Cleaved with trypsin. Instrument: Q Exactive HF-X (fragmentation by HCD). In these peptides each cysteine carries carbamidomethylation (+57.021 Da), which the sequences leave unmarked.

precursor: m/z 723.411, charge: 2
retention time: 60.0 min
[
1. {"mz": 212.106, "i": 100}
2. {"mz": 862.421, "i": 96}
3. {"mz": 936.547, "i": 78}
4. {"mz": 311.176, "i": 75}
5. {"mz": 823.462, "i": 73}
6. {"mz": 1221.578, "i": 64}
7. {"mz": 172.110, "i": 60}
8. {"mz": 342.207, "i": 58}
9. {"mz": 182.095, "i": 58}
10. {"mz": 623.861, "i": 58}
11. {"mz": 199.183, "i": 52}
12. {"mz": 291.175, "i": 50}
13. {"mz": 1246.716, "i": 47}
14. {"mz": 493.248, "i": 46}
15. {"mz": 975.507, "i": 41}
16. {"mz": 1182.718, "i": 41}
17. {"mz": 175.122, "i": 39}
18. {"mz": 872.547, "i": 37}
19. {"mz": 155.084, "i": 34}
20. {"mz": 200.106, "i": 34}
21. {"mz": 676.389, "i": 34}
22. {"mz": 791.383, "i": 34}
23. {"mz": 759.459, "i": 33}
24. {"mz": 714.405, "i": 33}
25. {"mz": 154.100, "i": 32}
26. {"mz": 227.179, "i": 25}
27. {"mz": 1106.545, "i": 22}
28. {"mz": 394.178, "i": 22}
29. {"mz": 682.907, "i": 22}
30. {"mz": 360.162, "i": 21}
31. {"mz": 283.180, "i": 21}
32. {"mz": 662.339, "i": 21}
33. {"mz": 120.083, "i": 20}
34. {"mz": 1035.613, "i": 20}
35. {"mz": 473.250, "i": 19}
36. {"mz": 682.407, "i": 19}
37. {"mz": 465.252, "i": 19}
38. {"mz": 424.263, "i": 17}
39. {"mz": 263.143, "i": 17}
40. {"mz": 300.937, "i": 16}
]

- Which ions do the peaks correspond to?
  175.122  y1 +R
676.389  y5
823.462  y6 +F
936.547  y7 +L
1035.613  y8 +V
1246.716  y10 +PN
623.861  y10(2+)
200.106  b2 +QA
759.459  y6-CH4SO
872.547  y7-CH4SO
1182.718  y10-CH4SO
182.095  b2-H2O
394.178  b4-NH3
493.248  b5-NH3
172.110  a2
714.405  precursor-H2O(2+)
311.176  internal PNV
424.263  internal PNVL
120.083  F immonium

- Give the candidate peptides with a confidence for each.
  QAPNVLFQM(+15.99)LLR (99%)
Probable co-eluting peptide: ILDMLAEELNMR, 2+, precursor 724.38. Ions: b2 227.179, b3 342.207, b4 473.250, y5 662.339, y6 791.383, y7 862.421, y8 975.507, y9 1106.545, y10 1221.578